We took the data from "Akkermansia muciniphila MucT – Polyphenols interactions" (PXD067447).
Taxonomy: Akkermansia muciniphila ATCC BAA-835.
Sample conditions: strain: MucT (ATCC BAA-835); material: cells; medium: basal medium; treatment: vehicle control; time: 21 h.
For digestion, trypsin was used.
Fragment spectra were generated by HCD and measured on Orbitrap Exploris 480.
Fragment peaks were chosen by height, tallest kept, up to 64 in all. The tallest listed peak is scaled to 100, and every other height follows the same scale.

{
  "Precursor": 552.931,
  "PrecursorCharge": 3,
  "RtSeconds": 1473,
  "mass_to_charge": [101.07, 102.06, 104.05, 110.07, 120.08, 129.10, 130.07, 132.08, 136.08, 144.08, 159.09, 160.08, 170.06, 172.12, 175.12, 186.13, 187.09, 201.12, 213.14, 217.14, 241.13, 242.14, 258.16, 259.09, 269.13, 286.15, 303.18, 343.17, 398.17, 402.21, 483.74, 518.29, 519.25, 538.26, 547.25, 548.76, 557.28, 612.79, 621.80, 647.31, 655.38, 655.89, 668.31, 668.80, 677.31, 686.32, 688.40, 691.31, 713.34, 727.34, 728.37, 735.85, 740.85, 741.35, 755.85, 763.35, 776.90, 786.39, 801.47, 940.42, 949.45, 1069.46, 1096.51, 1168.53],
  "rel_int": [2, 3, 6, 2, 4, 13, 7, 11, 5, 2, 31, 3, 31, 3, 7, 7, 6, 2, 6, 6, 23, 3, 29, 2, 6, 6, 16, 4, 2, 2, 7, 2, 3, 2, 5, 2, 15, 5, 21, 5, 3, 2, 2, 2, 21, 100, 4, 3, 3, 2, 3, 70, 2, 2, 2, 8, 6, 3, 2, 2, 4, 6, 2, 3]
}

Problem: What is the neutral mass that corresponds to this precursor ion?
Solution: The neutral mass is 1655.771 Da, from (m/z − 1.00728) × 3.

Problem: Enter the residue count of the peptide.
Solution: It contains 12 residues.

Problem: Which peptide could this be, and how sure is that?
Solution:
1. WVEEFYRQSEQR, probability 99%

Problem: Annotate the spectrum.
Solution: 175.12 = y1+, 303.18 = y2+, 519.25 = y4+, 647.31 = y5+, 402.21 = y6++, 483.74 = y7++, 557.28 = y8++, 621.80 = y9++, 686.32 = y10++, 735.85 = y11++, 286.15 = b2+, 691.31 = b5+, 786.39 = y6-NH3+, 949.45 = y7-NH3+, 1096.51 = y8-NH3+, 548.76 = y8-NH3++, 612.79 = y9-H2O++, 677.31 = y10-H2O++, 727.34 = y11-NH3++, 668.80 = b10-H2O++, 258.16 = a2+, 547.25 = p-NH3+++, 259.09 = int(EE), 101.07 = imm(Q), 102.06 = imm(E), 120.08 = imm(F), 136.08 = imm(Y), 159.09 = imm(W)

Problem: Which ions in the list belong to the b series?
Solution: b2 and b5.